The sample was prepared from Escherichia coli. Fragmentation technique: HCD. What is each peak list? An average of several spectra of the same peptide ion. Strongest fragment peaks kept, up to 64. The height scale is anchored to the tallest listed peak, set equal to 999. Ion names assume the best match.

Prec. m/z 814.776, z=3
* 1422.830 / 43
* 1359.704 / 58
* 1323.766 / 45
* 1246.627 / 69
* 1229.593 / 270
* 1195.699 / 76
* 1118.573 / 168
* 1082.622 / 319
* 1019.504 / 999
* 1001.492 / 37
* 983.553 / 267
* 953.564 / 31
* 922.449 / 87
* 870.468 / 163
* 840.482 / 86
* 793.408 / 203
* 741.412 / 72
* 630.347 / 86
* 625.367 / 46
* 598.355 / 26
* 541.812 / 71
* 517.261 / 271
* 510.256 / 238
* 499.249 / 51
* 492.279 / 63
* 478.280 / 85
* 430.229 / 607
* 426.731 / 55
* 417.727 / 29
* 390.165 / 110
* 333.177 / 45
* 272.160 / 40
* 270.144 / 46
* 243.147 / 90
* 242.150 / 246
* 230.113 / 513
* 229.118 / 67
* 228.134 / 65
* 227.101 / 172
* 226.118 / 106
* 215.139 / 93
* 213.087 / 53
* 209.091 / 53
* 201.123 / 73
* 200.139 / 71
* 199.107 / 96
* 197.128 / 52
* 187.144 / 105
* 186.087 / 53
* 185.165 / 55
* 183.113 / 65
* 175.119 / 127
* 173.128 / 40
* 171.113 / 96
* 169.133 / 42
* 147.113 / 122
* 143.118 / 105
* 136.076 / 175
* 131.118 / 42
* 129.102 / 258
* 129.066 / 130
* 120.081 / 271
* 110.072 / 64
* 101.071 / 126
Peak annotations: y1-H2O at 129.102; Y immonium at 136.076; int GL-CO at 143.118; y1 at 147.113; int VP-CO at 169.133; int GL at 171.113; int LS-CO at 173.128; int LS-H2O at 183.113; int TL-CO at 187.144; int VP at 197.128; int PE-CO at 199.107; int LS at 201.123; int PE-H2O at 209.091; int TL at 215.139; b2-NH3 at 226.118; int PE at 227.101; int Q(deam)V at 229.118; b2 at 243.147; int PAT at 270.144; int TGL at 272.160; y3 at 333.177; int PEY at 390.165; b9-H2O 2+ at 426.731; y4 at 430.229; b10 2+ at 492.279; y5-H2O at 499.249; y9 2+ at 510.256; y5 at 517.261; b11 2+ at 541.812; b12 2+ at 598.355; b6 at 625.367; y6 at 630.347; y7 at 793.408; b9 at 870.468; y8 at 922.449; b10 at 983.553; y9-H2O at 1001.492; y9 at 1019.504; b11 at 1082.622; y10 at 1118.573; b12 at 1195.699
Sequence: NKPATLSTGLVIQ(deam)VPEYLSPGEK
Assignment confidence: 99%
Could also be: none
Modified residues: deamidation on Q13
Elemental formula: C110H180N26O36
Calculated monoisotopic mass: 2441.3054 Da
Bonds covered: 15 of 22
Source protein: Elongation factor P-like protein (yeiP, P0A6N8)
Location: 153-175
Order not fixed by the main ion series: N1-K2, P3-L6, S7-G9, G21-E22